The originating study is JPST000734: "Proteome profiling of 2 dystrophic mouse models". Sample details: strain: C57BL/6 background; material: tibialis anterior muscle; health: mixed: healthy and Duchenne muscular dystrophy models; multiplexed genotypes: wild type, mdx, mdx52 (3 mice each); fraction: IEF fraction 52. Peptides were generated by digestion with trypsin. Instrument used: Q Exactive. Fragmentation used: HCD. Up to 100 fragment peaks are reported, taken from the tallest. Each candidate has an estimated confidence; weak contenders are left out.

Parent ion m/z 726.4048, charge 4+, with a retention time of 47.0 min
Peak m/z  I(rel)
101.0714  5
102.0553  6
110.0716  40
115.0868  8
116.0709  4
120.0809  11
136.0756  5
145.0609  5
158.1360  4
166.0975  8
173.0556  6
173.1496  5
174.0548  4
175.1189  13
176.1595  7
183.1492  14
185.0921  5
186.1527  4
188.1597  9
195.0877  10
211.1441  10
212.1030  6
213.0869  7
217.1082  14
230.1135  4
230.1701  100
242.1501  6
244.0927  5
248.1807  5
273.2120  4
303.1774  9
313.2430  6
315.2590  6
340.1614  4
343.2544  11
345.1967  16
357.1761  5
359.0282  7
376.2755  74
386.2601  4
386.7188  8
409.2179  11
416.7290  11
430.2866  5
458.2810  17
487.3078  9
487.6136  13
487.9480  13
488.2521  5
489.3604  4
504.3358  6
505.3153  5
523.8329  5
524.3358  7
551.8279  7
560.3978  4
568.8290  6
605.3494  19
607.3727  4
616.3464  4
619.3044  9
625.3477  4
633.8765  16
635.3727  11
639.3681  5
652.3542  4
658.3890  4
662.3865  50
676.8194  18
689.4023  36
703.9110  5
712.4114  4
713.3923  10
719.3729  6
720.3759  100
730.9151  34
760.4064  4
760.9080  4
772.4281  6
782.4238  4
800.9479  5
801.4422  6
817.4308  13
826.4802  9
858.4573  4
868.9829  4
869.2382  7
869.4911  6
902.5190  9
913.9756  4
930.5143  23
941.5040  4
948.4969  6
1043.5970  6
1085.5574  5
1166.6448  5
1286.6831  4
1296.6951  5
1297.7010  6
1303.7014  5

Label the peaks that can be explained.
101.0714	imm(Q)
110.0716	imm(H)
120.0809	imm(F)
136.0756	imm(Y)
183.1492	internal PI-CO
185.0921	internal DP-CO
195.0877	internal HG
211.1441	internal PI
213.0869	internal DP
230.1701	intact tag
242.1501	internal IQ
244.0927	internal QD
345.1967	b1+
357.1761	internal IQD
376.2755	y1+
430.2866	a2+
458.2810	b2+
487.6136	y9+++
487.9480	y9+++ 13C
523.8329	y5++
524.3358	y5++ 13C
605.3494	b3+
633.8765	y7++
635.3727	internal GGYK[TMT6plex]
662.3865	y8++
689.4023	y4+
720.3759	b4+
730.9151	y9++
817.4308	b5+
902.5190	a6+
930.5143	b6+
1043.5970	b7+
1286.6831	b9+

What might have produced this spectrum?
[TMT6plex]-DLFDPIIQDRHGGYK[TMT6plex]PTDK[TMT6plex] 0.99

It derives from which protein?
Creatine kinase M-type (Ckm, P07310), residues 87 to 105.

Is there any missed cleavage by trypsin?
1 left uncut: after R10.